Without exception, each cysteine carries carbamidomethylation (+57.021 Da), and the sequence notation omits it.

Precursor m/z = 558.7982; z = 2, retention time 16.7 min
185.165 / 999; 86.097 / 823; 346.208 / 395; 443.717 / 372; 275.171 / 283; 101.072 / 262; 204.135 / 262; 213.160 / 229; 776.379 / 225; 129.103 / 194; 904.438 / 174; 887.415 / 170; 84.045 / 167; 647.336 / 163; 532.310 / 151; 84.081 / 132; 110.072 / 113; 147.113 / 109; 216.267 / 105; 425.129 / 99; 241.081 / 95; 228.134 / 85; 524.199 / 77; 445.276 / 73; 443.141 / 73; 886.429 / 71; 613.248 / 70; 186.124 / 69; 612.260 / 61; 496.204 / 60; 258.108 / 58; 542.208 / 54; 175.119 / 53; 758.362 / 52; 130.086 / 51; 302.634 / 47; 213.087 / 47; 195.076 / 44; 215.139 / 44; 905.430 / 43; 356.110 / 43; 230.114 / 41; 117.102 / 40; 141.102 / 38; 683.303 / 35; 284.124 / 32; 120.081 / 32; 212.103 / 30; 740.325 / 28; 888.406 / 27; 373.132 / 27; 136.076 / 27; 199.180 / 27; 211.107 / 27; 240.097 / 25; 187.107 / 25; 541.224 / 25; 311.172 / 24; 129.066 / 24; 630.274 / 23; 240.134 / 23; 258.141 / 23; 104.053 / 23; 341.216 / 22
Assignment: LVQEDSVAAGK
Chance of being right: 99%
Alternatives: none
Mass error: -0.4 ppm
Share of listed intensity explained: 78%
Bonds covered: 9 of 10
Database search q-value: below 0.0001
Protein match: Gamma-soluble NSF attachment protein (EmuJ_000924400, A0A068Y9T7)
Protein's organism: Echinococcus multilocularis
Residues the ladder does not order: L1-V2
Annotation:
147.11 y1
204.14 y2
275.17 y3
346.21 y4
445.28 y5
532.31 y6
647.34 y7
776.38 y8
904.44 y9
213.16 b2
341.22 b3
129.10 y1-18
130.09 y1-17
186.12 y2-18
187.11 y2-17
758.36 y8-18
886.43 y9-18
887.42 y9-17
443.72 y9-18^2
185.17 a2
129.07 int AG
228.13 int VQ
230.11 int QE-28
240.10 int QE-18
258.11 int QE
84.05 immonium E-18
84.08 immonium K-17
86.10 immonium L/I
101.07 immonium Q

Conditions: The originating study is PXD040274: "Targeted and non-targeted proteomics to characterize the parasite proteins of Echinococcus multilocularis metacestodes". The sample is from Echinococcus multilocularis. The sample: material: metacestode vesicle tissue; method: nanoLC C18, Q Exactive, data-dependent label-free. Enzyme: trypsin. The peptide ions were fragmented by HCD.